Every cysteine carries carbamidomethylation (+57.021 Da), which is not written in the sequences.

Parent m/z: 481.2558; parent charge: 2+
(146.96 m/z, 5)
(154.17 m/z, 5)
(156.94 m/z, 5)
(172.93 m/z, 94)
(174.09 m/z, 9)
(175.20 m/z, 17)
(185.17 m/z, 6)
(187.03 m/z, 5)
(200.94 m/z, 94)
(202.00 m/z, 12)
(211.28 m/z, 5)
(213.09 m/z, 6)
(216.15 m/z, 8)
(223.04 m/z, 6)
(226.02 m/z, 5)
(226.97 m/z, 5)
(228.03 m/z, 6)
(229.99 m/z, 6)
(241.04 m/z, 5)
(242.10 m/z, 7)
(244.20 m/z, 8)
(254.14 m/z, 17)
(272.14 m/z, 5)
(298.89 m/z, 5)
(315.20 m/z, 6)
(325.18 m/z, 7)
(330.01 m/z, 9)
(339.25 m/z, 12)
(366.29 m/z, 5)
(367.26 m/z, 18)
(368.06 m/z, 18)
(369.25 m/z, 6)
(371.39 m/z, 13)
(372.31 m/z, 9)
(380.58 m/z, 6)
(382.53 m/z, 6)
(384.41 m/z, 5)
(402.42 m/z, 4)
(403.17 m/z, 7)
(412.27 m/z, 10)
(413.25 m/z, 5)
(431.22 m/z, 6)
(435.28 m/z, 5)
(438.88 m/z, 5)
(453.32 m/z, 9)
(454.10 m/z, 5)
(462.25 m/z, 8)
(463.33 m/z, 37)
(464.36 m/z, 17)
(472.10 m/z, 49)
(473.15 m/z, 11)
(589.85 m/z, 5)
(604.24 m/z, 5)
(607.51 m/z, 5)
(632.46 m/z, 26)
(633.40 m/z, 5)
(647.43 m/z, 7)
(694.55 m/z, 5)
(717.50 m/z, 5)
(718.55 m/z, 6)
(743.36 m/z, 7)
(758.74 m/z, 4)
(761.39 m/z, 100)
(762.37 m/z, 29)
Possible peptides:
1. TVEGYPAPK, probability 99%
Error: +5.6 ppm
Matched intensity: 52%
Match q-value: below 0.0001
From protein: tRNA U34 carboxymethyltransferase (cmoB, Q8XCH5)
Location: 306-314
Species: Escherichia coli
Order not fixed by the main ion series: T1-V2, G4-Y5, P8-K9
Labelled peaks: 244.20 = y_2 | 315.20 = y_3 | 412.27 = y_4 | 632.46 = y_6 | 761.39 = y_7 | 200.94 = b_2 | 330.01 = b_3 | 647.43 = b_6 | 743.36 = y_7-H2O | 172.93 = a_2 | 472.10 = parent-H2O^2 | 633.40 = y_6 isotope | 762.37 = y_7 isotope

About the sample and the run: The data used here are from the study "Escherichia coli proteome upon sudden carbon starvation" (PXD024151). Biological source: Escherichia coli. Conditions of this sample: material: cells. For digestion, trypsin was used. Spectra were acquired by CID fragmentation; the instrument was LTQ Orbitrap Elite. Low-resolution MS/MS; allow 0.5 m/z on fragment masses.